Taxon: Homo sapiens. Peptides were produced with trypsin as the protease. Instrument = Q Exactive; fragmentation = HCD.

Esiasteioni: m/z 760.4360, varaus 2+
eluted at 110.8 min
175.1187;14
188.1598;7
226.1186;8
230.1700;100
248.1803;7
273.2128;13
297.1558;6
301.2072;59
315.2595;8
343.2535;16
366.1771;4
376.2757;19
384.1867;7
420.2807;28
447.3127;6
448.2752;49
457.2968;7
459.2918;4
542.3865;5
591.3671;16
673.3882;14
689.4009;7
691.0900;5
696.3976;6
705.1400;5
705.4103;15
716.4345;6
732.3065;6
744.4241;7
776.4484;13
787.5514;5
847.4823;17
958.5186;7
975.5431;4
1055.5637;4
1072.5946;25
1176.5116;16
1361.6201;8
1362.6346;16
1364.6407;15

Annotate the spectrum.
| m/z | ion |
|---|---|
| 376.2757 | y1 +K(+229.16) |
| 447.3127 | y2 +A |
| 591.3671 | y4 +GS |
| 705.4103 | y5 +N |
| 776.4484 | y6 +A |
| 847.4823 | y7 +A |
| 975.5431 | y8 +Q |
| 1072.5946 | y9 +P |
| 301.2072 | b1 +(+229.16)-A |
| 448.2752 | b2 +F |
| 673.3882 | b4 +PQ |
| 744.4241 | b5 +A |
| 958.5186 | y8-NH3 |
| 273.2128 | a1 |
| 420.2807 | a2 |
| 226.1186 | PQ internal |
| 297.1558 | PQA internal |
| 230.1700 | whole tag |

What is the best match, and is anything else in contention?
(+229.16)-AFPQAANGSAK(+229.16) (secure)

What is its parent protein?
Acyl-protein thioesterase 2 (LYPLA2, O95372), residues 154 to 164.

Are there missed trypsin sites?
None.

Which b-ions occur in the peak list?
b1, b2, b4 and b5.

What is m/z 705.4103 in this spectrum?
The peak at m/z 705.4103 is the ion y5, which here means the last 5 residues (NGSAK), charge 1+.